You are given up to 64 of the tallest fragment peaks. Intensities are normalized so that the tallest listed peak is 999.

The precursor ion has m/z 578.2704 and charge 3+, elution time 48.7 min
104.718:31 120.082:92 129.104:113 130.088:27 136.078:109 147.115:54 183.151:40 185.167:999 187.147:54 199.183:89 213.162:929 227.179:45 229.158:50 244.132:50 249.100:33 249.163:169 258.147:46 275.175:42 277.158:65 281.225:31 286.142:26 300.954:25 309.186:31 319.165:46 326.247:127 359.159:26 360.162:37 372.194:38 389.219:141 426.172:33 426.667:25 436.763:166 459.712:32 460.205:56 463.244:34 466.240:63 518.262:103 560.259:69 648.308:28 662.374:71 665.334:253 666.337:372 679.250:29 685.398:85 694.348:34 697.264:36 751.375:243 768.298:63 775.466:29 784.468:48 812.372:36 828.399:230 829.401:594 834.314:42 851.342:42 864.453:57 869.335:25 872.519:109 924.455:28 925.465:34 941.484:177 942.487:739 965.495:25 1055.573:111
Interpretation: QHGDDSGATLGDIFGDK (probable, 90%)
Molecular formula: C72H109N21O29
Calculated monoisotopic mass: 1731.7700 Da
Explained intensity: 15%
Bond coverage: 9 of 16
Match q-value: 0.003
Protein match: 30S ribosomal protein S1 (rpsA, A0AB35G0T7)
Residues: 380-396
Protein's organism: Leuconostoc gelidum
Observed mass: 1731.789 Da
Peak identities:
* 120.082 = imm(F)
* 129.104 = y1-H2O
* 130.088 = y1-NH3
* 147.115 = y1
* 244.132 = y2-H2O
* 249.100 = b2-NH3
* 319.165 = y3
* 426.172 = b9-H2O²⁺
* 426.667 = b9-NH3²⁺
* 466.240 = y4
* 648.308 = y13²⁺
* 679.250 = b7-H2O
* 694.348 = y6
* 697.264 = b7
* 751.375 = y7
* 768.298 = b8
* 851.342 = b9-H2O
* 864.453 = y8
* 869.335 = b9
* 965.495 = y9
Another precursor seems to contribute: VLLYFENQK [z=2] - b2 213.162, y2 275.175, b3 326.247, y3 389.219, y4 518.262, y5 665.334, y6 828.399, y7 941.484

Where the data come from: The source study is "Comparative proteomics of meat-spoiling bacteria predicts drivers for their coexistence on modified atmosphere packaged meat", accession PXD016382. Conditions of this sample: material: bacterial cells; medium: meat simulation medium; time: exponential growth phase. Proteins were cut into peptides with trypsin. Fragmentation was carried out by HCD, with Q Exactive HF-X as the instrument.